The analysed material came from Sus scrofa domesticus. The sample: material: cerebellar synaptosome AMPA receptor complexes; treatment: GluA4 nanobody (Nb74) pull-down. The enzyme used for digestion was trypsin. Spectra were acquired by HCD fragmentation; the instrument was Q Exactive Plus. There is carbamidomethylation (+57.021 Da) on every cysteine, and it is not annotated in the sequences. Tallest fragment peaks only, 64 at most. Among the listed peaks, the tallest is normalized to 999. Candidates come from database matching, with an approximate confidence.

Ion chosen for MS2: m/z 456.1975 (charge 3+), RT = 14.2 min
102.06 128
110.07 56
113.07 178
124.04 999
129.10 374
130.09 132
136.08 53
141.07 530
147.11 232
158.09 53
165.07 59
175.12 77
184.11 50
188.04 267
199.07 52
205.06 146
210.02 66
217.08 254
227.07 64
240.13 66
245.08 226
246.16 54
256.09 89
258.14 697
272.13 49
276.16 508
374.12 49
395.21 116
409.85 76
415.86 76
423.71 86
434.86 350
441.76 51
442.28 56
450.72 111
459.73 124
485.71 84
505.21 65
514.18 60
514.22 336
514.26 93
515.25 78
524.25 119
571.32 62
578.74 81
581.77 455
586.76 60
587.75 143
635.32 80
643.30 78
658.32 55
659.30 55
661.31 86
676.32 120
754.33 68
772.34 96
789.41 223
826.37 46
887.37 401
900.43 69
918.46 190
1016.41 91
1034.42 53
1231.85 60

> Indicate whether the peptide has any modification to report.
Yes, this peptide carries oxidation on M2.

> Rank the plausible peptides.
GM(ox)DEELERDEK [99%]

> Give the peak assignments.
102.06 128 imm E
110.07 56 unknown
113.07 178 unknown
124.04 999 unknown
129.10 374 y1-H2O
130.09 132 y1-NH3
136.08 53 unknown
141.07 530 b2-CH4SO
147.11 232 y1
158.09 53 unknown
165.07 59 unknown
175.12 77 unknown
184.11 50 unknown
188.04 267 unknown
199.07 52 unknown
205.06 146 b2
210.02 66 unknown
217.08 254 unknown
227.07 64 unknown
240.13 66 unknown
245.08 226 unknown
246.16 54 unknown
256.09 89 b3-CH4SO
258.14 697 y2-H2O
272.13 49 unknown
276.16 508 y2
374.12 49 int(DEE)
395.21 116 y6++
409.85 76 unknown
415.86 76 unknown
423.71 86 unknown
434.86 350 precursor-CH4SO+++
441.76 51 unknown
442.28 56 unknown
450.72 111 y7-H2O++
459.73 124 y7++
485.71 84 unknown
505.21 65 unknown
514.18 60 b5-CH4SO
514.22 336 unknown
514.26 93 int(LERD)
515.25 78 y8-H2O++
524.25 119 y8++
571.32 62 unknown
578.74 81 unknown
581.77 455 y9++
586.76 60 unknown
587.75 143 unknown
635.32 80 unknown
643.30 78 unknown
658.32 55 y5-H2O
659.30 55 y5-NH3
661.31 86 unknown
676.32 120 y5
754.33 68 unknown
772.34 96 unknown
789.41 223 y6
826.37 46 unknown
887.37 401 unknown
900.43 69 unknown
918.46 190 y7
1016.41 91 unknown
1034.42 53 unknown
1231.85 60 unknown